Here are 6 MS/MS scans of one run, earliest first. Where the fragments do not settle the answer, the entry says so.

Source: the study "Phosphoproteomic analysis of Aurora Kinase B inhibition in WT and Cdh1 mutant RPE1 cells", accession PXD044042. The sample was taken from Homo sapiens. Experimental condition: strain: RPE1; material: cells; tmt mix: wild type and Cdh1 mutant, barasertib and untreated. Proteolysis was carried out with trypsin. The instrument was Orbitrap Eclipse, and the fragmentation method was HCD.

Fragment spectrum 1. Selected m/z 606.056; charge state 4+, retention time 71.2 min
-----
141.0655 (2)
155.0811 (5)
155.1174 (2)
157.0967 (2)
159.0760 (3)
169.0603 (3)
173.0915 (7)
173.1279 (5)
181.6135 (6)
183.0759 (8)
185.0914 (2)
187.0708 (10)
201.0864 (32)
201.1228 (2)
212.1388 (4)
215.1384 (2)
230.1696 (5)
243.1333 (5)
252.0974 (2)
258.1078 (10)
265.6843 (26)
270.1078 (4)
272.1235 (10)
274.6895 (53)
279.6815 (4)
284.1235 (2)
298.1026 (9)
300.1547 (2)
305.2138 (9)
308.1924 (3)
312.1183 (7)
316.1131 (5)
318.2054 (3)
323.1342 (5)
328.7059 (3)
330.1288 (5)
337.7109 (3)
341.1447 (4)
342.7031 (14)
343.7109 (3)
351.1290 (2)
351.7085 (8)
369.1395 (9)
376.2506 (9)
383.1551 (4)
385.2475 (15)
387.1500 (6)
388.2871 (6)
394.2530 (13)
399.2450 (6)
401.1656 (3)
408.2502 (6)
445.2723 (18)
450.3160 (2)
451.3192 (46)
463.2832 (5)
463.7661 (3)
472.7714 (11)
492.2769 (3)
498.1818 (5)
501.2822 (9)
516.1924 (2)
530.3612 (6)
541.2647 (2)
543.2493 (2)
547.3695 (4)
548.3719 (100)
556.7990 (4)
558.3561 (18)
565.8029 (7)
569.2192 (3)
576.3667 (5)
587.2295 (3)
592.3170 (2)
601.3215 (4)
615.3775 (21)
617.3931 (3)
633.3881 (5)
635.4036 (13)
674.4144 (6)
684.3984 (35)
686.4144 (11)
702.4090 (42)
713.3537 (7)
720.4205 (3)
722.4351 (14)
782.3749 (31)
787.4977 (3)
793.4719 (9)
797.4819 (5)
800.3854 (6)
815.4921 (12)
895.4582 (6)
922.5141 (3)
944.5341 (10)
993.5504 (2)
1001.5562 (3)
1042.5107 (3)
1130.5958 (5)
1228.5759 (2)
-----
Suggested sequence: (+304.21)-AS(+79.97)LGSLEGEAEAEASSPK(+304.21)
Match confidence: confident, 99%
Fragment assignments:
| m/z | ion |
|---|---|
| 141.07 | AS-H2O internal |
| 157.10 | SP-CO internal |
| 159.08 | AS internal |
| 169.06 | EG-H2O internal |
| 173.09 | EA-CO internal |
| 173.13 | SL-CO internal |
| 183.08 | EA-H2O internal |
| 185.09 | SP internal |
| 187.07 | EG internal |
| 201.09 | EA internal |
| 201.12 | SL internal |
| 215.14 | LE-CO internal |
| 243.13 | LE internal |
| 258.11 | GEA internal |
| 272.12 | AEA internal |
| 274.69 | y2^2 |
| 298.10 | EGE-H2O internal |
| 300.15 | LEG internal |
| 305.21 | intact tag |
| 312.12 | EAE-H2O internal |
| 316.11 | EGE internal |
| 318.21 | y3^2 |
| 330.13 | EAE internal |
| 376.25 | b1 |
| 387.15 | EGEA internal |
| 401.17 | EAEA internal |
| 445.27 | b2-H3PO4 |
| 451.32 | y1 |
| 530.36 | y2-H2O |
| 543.25 | b2 |
| 548.37 | y2 |
| 558.36 | b3-H3PO4 |
| 615.38 | b4-H3PO4 |
| 617.39 | y3-H2O |
| 635.40 | y3 |
| 702.41 | b5-H3PO4 |
| 713.35 | b4 |
| 722.44 | y4 |
| 782.37 | b5-H2O |
| 793.47 | y5 |
| 800.39 | b5 |
| 815.49 | b6-H3PO4 |
| 895.46 | b6-H2O |
| 922.51 | y6 |
| 944.53 | b7-H3PO4 |
| 993.55 | y7 |
| 1001.56 | b8-H3PO4 |
| 1042.51 | b7 |
| 1130.60 | b9-H3PO4 |
| 1228.58 | b9 |

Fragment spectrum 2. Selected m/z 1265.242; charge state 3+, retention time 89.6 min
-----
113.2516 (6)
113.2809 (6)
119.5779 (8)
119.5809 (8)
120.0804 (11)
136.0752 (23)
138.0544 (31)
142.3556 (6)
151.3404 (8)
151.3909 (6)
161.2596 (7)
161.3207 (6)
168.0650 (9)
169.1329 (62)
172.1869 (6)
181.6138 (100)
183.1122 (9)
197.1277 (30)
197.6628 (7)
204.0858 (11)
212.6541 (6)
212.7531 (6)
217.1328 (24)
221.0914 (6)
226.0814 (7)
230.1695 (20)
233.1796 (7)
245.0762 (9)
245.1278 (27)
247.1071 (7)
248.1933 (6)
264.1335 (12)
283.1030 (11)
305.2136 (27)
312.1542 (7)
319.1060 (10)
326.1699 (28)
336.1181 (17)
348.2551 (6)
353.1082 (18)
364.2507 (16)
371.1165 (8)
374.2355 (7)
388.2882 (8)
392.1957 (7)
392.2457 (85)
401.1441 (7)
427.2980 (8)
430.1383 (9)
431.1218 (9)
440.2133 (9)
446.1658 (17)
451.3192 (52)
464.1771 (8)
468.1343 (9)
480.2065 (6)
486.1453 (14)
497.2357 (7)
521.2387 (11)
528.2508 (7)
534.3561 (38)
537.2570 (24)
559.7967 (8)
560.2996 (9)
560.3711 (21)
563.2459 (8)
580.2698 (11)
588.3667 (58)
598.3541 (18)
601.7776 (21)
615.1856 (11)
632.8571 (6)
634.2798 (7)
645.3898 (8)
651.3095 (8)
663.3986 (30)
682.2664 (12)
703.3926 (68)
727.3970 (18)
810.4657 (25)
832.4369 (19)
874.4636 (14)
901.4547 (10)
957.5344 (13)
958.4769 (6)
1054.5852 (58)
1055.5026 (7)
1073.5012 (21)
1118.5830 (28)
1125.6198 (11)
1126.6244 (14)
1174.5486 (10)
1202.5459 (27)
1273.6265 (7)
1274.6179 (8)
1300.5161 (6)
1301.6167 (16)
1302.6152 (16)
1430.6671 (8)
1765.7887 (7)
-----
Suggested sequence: (+304.21)-SPVDES(+79.97)GDEVQYGDVPVENGM(+15.99)APFFEM(+15.99)K(+304.21)
Match confidence: confident, 99%
Fragment assignments:
| m/z | ion |
|---|---|
| 120.08 | immonium F |
| 136.08 | immonium Y |
| 305.21 | intact tag |
| 312.15 | PVD internal |
| 319.11 | NGM(+15.99) internal |
| 326.17 | PVE internal |
| 336.12 | YGD internal |
| 364.25 | a1 |
| 392.20 | PFF internal |
| 392.25 | b1 |
| 440.21 | PVEN internal |
| 451.32 | y1 |
| 464.18 | QYGD internal |
| 497.24 | PVENG internal |
| 521.24 | PFFE internal |
| 534.36 | y2-CH4SO |
| 559.80 | y6^2 |
| 560.30 | y6^2 iso1 |
| 560.37 | a3 |
| 588.37 | b3 |
| 598.35 | y2 |
| 663.40 | y3-CH4SO |
| 703.39 | b4 |
| 727.40 | y3 |
| 810.47 | y4-CH4SO |
| 832.44 | b5 |
| 874.46 | y4 |
| 901.45 | b6-H3PO4 |
| 957.53 | y5-CH4SO |
| 958.48 | b7-H3PO4 |
| 1054.59 | y6-CH4SO |
| 1073.50 | b8-H3PO4 |
| 1118.58 | y6 |
| 1125.62 | y7-CH4SO |
| 1126.62 | y7-CH4SO iso1 |
| 1202.55 | b9-H3PO4 |
| 1300.52 | b9 |
| 1301.62 | b10-H3PO4 |
| 1302.62 | b10-H3PO4 iso1 |

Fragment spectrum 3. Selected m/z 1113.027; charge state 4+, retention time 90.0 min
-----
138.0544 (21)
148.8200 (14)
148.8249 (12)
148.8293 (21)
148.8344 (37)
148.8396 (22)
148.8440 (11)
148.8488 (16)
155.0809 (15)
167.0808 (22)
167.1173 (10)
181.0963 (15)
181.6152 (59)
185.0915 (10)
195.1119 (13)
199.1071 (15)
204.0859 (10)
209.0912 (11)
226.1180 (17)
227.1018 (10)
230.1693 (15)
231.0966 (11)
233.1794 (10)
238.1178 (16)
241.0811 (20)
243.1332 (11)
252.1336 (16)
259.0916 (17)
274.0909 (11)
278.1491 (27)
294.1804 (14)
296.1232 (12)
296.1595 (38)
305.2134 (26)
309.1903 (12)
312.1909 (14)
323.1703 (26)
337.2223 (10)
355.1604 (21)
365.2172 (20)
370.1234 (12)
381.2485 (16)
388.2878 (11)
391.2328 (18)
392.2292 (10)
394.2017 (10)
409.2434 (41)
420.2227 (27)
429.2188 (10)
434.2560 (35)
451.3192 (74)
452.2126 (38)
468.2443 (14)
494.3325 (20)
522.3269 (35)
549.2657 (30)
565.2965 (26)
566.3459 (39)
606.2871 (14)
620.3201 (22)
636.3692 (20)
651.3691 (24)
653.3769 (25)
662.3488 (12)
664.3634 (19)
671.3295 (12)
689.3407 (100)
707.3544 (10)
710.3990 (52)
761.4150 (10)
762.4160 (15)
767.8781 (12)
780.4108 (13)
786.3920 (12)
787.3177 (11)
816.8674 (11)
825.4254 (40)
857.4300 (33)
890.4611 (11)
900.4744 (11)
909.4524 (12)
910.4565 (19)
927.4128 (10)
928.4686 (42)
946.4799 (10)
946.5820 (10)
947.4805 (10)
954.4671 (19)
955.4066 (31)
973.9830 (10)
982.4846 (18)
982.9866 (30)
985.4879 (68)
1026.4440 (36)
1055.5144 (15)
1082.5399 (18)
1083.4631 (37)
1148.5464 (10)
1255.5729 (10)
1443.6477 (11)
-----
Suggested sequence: (+304.21)-EGES(+79.97)PAAGPPPQELVEEEPSAPPTLLEEETEDGSDK(+304.21)
Match confidence: probable, 90%
Fragment assignments:
| m/z | ion |
|---|---|
| 226.12 | AGP internal |
| 252.13 | GPP internal |
| 278.15 | PPT-H2O internal |
| 294.18 | PTL-H2O internal |
| 296.16 | PPT internal |
| 305.21 | intact tag |
| 312.19 | PTL internal |
| 323.17 | PPQ internal |
| 355.16 | PQE internal |
| 409.24 | PPTL internal |
| 420.22 | PPPQ internal |
| 434.26 | b1 |
| 451.32 | y1 |
| 452.21 | PPQE internal |
| 468.24 | PQEL internal |
| 522.33 | PPTLL internal |
| 549.27 | PPPQE internal |
| 565.30 | PPQEL internal |
| 566.35 | y2 |
| 620.32 | b3 |
| 651.37 | PPTLLE internal |
| 653.38 | y3 |
| 662.35 | PPPQEL internal |
| 664.36 | PPQELV internal |
| 689.34 | b4-H3PO4 |
| 710.40 | y4 |
| 786.39 | b5-H3PO4 |
| 787.32 | b4 |
| 825.43 | y5 |
| 857.43 | b6-H3PO4 |
| 927.41 | a6 |
| 928.47 | b7-H3PO4 |
| 954.47 | y6 |
| 955.41 | b6 |
| 982.48 | y15^2 |
| 982.99 | y15^2 iso1 |
| 985.49 | b8-H3PO4 |
| 1026.44 | b7 |
| 1055.51 | y7 |
| 1082.54 | b9-H3PO4 |
| 1083.46 | b8 |

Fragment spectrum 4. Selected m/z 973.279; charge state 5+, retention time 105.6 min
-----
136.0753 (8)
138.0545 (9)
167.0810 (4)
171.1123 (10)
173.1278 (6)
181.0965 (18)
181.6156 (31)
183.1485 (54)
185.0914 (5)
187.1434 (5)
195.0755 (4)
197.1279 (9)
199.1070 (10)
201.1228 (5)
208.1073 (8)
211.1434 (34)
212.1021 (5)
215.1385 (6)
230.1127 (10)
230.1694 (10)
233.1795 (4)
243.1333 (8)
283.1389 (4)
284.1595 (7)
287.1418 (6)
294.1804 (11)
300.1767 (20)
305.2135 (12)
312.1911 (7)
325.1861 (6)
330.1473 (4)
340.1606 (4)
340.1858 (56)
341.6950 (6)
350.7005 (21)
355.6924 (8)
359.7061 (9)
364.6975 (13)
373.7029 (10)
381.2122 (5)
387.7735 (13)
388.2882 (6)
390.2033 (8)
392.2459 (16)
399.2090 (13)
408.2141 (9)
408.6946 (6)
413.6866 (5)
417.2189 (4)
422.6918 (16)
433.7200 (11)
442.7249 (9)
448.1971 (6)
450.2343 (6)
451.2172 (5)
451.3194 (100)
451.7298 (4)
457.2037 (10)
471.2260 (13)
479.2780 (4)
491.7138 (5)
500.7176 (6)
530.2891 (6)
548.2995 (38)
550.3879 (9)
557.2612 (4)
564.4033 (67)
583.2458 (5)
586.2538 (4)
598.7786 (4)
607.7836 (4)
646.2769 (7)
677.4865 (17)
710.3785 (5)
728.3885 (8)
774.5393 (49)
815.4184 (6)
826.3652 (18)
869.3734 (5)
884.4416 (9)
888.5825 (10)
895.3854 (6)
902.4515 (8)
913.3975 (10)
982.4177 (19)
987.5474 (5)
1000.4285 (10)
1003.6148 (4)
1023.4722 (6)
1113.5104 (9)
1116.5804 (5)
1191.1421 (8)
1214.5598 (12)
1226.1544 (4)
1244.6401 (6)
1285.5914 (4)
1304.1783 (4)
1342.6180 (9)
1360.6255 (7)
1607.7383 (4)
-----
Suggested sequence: (+304.21)-SSS(+79.97)PTS(+79.97)SLTQPIEMPTLSSSPTEERPTVGPGQQDNPLLK(+304.21)
Match confidence: possible, 40%
Lower-ranked matches: (+304.21)-SSS(+79.97)PTSS(+79.97)LTQPIEMPTLSSSPTEERPTVGPGQQDNPLLK(+304.21) - unlikely, 35%; (+304.21)-SSS(+79.97)PT(+79.97)SSLTQPIEMPTLSSSPTEERPTVGPGQQDNPLLK(+304.21) - unlikely, 10%
Positional isomers that this scan does not fully resolve.
Fragment assignments for the leading candidate:
| m/z | ion |
|---|---|
| 212.10 | GPG internal |
| 283.14 | PGQ internal |
| 294.18 | PTL-H2O internal |
| 305.21 | intact tag |
| 312.19 | PTL internal |
| 325.19 | NPL internal |
| 330.15 | MPT internal |
| 340.16 | GPGQ internal |
| 340.19 | PIE internal |
| 387.77 | y4^2 |
| 392.25 | b1 |
| 451.32 | y1 |
| 471.23 | PIEM internal |
| 479.28 | b2 |
| 548.30 | b3-H3PO4 |
| 564.40 | y2 |
| 646.28 | b3 |
| 677.49 | y3 |
| 774.54 | y4 |
| 826.37 | b5-H2O |
| 888.58 | y5 |
| 913.40 | b6-H3PO4 |
| 1000.43 | b7-H3PO4 |
| 1003.61 | y6 |
| 1113.51 | b8-H3PO4 |
| 1214.56 | b9-H3PO4 |
| 1342.62 | b10-H3PO4 |

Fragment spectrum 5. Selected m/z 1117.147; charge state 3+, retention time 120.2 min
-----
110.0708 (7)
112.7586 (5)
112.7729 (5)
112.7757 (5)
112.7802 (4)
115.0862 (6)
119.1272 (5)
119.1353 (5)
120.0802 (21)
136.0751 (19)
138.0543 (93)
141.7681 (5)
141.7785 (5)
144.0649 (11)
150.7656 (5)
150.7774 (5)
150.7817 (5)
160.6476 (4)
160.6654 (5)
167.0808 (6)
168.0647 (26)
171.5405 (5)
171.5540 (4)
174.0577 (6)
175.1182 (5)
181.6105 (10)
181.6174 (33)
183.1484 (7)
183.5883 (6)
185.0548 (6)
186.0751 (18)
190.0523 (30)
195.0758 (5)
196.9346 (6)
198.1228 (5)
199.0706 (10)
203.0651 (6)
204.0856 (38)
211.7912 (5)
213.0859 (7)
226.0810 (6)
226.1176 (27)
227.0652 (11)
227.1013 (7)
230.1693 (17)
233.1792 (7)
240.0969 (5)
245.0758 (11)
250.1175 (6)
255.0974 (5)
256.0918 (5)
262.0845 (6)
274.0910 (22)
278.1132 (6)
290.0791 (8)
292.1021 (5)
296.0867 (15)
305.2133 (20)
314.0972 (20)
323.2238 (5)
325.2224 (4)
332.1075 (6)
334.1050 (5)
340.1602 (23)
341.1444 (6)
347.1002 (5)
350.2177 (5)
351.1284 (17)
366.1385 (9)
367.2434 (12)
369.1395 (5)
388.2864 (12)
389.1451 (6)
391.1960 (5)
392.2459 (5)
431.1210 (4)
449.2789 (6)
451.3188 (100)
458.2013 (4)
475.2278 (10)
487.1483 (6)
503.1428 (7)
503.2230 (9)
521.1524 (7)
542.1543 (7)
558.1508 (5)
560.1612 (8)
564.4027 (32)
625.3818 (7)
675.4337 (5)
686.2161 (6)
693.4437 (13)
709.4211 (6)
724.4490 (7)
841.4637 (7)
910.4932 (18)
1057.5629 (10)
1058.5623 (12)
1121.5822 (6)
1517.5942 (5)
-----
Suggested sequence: (+42.01)-M(+15.99)EDSMDMDMS(+79.97)PLRPQNYLFGC(+57.02)ELK(+304.21)
Match confidence: possible, 60%
Lower-ranked matches: (+42.01)-M(+15.99)EDSMDMDMSPLRPQNY(+79.97)LFGC(+57.02)ELK(+304.21) - unlikely, 10%
Positional isomers that this scan does not fully resolve.
Fragment assignments for the leading candidate:
| m/z | ion |
|---|---|
| 120.08 | immonium F |
| 136.08 | immonium Y |
| 190.05 | b1 |
| 255.10 | b2-CH4SO |
| 305.21 | intact tag |
| 314.10 | EDS-H2O internal |
| 332.11 | EDS internal |
| 334.11 | DSM internal |
| 340.16 | PQN internal |
| 347.10 | GC(+57.02)E internal |
| 367.24 | PLR internal |
| 391.20 | NYL internal |
| 451.32 | y1 |
| 503.14 | b4-H2O |
| 503.22 | PQNY internal |
| 521.15 | b4 |
| 564.40 | y2 |
| 675.43 | y3-H2O |
| 693.44 | y3 |
| 910.49 | y5 |
| 1057.56 | y6 |
| 1058.56 | y6 iso1 |

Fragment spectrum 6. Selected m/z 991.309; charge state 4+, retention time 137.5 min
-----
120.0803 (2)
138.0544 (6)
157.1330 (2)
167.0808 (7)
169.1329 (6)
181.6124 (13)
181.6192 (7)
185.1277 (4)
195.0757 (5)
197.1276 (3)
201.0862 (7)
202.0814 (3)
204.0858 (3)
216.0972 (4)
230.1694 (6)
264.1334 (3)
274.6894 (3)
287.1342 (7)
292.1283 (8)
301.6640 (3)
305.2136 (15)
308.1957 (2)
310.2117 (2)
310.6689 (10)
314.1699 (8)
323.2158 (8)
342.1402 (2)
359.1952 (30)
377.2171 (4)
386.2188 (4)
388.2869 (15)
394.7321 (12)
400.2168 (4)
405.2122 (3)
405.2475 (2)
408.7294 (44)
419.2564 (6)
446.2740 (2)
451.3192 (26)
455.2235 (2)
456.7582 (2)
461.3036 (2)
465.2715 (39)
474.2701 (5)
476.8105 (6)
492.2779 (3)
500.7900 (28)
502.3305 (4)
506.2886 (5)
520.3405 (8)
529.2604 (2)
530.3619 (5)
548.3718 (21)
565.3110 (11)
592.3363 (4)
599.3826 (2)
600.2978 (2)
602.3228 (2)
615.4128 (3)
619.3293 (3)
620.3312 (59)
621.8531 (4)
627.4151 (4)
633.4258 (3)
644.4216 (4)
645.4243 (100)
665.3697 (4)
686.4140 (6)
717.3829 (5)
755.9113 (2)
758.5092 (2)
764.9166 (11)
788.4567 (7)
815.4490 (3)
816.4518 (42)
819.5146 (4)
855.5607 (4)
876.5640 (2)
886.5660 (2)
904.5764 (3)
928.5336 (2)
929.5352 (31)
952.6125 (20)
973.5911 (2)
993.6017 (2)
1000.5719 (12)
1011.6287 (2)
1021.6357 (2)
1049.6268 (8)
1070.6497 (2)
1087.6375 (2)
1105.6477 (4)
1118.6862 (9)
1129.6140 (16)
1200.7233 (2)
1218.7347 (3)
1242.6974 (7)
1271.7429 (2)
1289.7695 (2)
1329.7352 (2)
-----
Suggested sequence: (+304.21)-NSNPVIAELSQAINSGTLLSK(+304.21)PS(+79.97)PPLPPK(+304.21)
Match confidence: probable, 95%
Fragment assignments:
| m/z | ion |
|---|---|
| 157.13 | IA-CO internal |
| 169.13 | PV-CO internal |
| 185.13 | IA internal |
| 197.13 | PV internal |
| 201.09 | AE internal |
| 202.08 | SN internal |
| 216.10 | SQ internal |
| 274.69 | y2^2 |
| 287.13 | SQA internal |
| 305.21 | intact tag |
| 308.20 | PPL internal |
| 310.21 | PVI internal |
| 314.17 | IAE internal |
| 323.22 | y3^2 |
| 400.22 | LSQA internal |
| 405.25 | PPLP internal |
| 419.26 | b1 |
| 451.32 | y1 |
| 476.81 | y6^2 |
| 502.33 | SK(+304.21)-H2O internal |
| 506.29 | b2 |
| 520.34 | SK(+304.21) internal |
| 530.36 | y2-H2O |
| 548.37 | y2 |
| 592.34 | a3 |
| 602.32 | b3-H2O |
| 615.41 | LSK(+304.21)-H2O internal |
| 620.33 | b3 |
| 627.42 | y3-H2O |
| 633.43 | LSK(+304.21) internal |
| 645.42 | y3 |
| 717.38 | b4 |
| 758.51 | y4 |
| 788.46 | a5 |
| 816.45 | b5 |
| 819.51 | y10-H3PO4^2 |
| 855.56 | y5 |
| 929.54 | b6 |
| 952.61 | y6 |
| 1000.57 | b7 |
| 1011.63 | y14-H3PO4^2 |
| 1021.64 | y7-H3PO4 |
| 1118.69 | y8-H3PO4 |
| 1129.61 | b8 |
| 1242.70 | b9 |
| 1329.74 | b10 |